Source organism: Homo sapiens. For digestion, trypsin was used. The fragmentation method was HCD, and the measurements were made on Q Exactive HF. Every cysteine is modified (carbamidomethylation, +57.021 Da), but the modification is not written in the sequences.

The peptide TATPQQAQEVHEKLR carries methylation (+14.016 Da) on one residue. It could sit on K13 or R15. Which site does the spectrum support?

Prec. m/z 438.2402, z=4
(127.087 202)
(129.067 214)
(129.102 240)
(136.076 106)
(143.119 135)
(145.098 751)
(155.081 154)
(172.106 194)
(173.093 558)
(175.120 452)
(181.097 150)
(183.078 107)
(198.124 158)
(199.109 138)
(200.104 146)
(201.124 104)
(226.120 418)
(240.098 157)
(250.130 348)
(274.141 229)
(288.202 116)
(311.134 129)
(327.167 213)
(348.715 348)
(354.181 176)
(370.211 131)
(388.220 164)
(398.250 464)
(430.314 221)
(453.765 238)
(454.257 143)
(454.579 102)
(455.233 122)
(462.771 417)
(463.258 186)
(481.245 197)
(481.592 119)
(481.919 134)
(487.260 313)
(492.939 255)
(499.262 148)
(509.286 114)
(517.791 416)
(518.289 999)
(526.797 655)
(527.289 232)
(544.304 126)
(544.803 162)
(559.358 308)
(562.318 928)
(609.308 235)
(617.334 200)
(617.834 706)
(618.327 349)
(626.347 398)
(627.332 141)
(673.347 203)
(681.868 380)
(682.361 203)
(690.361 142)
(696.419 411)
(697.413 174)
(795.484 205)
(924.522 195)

The location is K13: TATPQQAQEVHEK[Methyl]LR. A modification at K13 accounts for y1 at 175.120 and y2 at 288.202, whereas one at R15 does not.

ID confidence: 85%
Fragment annotation: [(175.120, "y1"), (288.202, "y2"), (430.314, "y3"), (559.358, "y4"), (696.419, "y5"), (348.715, "y5^2+"), (795.484, "y6"), (398.250, "y6^2+"), (924.522, "y7"), (462.771, "y7^2+"), (526.797, "y8^2+"), (562.318, "y9^2+"), (626.347, "y10^2+"), (492.939, "y12^3+"), (173.093, "b2"), (274.141, "b3"), (453.765, "y7-H2O^2+"), (454.257, "y7-NH3^2+"), (517.791, "y8-H2O^2+"), (518.289, "y8-NH3^2+"), (617.334, "y10-H2O^2+"), (617.834, "y10-NH3^2+"), (681.868, "y11-NH3^2+"), (155.081, "b2-H2O"), (481.245, "b5-H2O"), (609.308, "b6-H2O"), (145.098, "a2"), (181.097, "int. TP-H2O"), (198.124, "int. PQ-CO"), (199.109, "int. TP"), (200.104, "int. QA"), (226.120, "int. PQ"), (327.167, "int. TPQ"), (354.181, "int. PQQ")]